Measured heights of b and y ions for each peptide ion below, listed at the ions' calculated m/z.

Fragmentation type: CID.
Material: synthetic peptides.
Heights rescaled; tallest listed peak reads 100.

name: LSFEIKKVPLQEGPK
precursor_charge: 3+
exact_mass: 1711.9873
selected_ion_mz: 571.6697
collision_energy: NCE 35
mz_array: [201.123, 244.166, 301.187, 359.710, 384.716, 423.758, 430.230, 434.250, 473.292, 477.234, 498.298, 521.818, 558.288, 562.345, 590.318, 618.887, 642.390, 671.372, 683.409, 706.911, 718.413, 735.422, 756.943, 768.425, 783.948, 800.459, 846.508, 867.493, 945.577, 995.588]
intensity_array: [5, 2, 11, 2, 52, 2, 3, 9, 25, 8, 10, 4, 15, 12, 3, 15, 4, 15, 26, 8, 4, 10, 100, 91, 10, 81, 13, 11, 21, 7]
assignment: ["b2+", "y2+", "y3+", "b6++", "y7++", "b7++", "y4+", "y8++", "b8++", "b4+", "y9++", "b9++", "y5+", "y10++", "b5+", "y11++", "b11++", "y6+", "y12++", "b12++", "b6+", "b13++", "y13++", "y7+", "b14++", "y14++", "b7+", "y8+", "b8+", "y9+"]

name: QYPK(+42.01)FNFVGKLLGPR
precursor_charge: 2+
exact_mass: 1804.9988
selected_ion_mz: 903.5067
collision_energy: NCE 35
mz_array: [329.193, 442.277, 555.361, 624.367, 683.456, 706.356, 709.419, 740.478, 757.946, 816.451, 820.399, 839.546, 986.615, 1066.536, 1100.657, 1247.726, 1417.831, 1514.884]
intensity_array: [2, 3, 4, 1, 1, 1, 1, 7, 100, 1, 1, 10, 4, 1, 6, 5, 1, 6]
assignment: ["y3+", "y4+", "y5+", "y11++", "y6+", "b5+", "y12++", "y7+", "y13++", "b14++", "b6+", "y8+", "y9+", "b8+", "y10+", "y11+", "y12+", "y13+"]

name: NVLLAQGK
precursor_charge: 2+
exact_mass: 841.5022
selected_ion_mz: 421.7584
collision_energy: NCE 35
mz_array: [204.134, 214.119, 327.203, 332.193, 364.737, 403.230, 440.287, 511.324, 516.314, 629.398, 639.382]
intensity_array: [1, 31, 15, 2, 2, 14, 7, 2, 22, 100, 1]
assignment: ["y2+", "b2+", "b3+", "y3+", "y7++", "y4+", "b4+", "b5+", "y5+", "y6+", "b6+"]

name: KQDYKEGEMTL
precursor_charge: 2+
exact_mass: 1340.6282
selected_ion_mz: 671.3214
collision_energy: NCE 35
mz_array: [233.150, 257.161, 364.190, 372.188, 489.730, 535.251, 543.245, 550.254, 555.250, 605.774, 607.274, 663.346, 679.297, 792.389, 807.392, 849.410, 970.455, 978.453, 1085.482, 1109.493, 1213.541]
intensity_array: [27, 10, 12, 46, 7, 37, 27, 17, 41, 93, 27, 80, 5, 22, 29, 10, 93, 37, 76, 34, 100]
assignment: ["y2+", "b2+", "y3+", "b3+", "b8++", "b4+", "y9++", "y5+", "b9++", "b10++", "y10++", "b5+", "y6+", "b6+", "y7+", "b7+", "y8+", "b8+", "y9+", "b9+", "y10+"]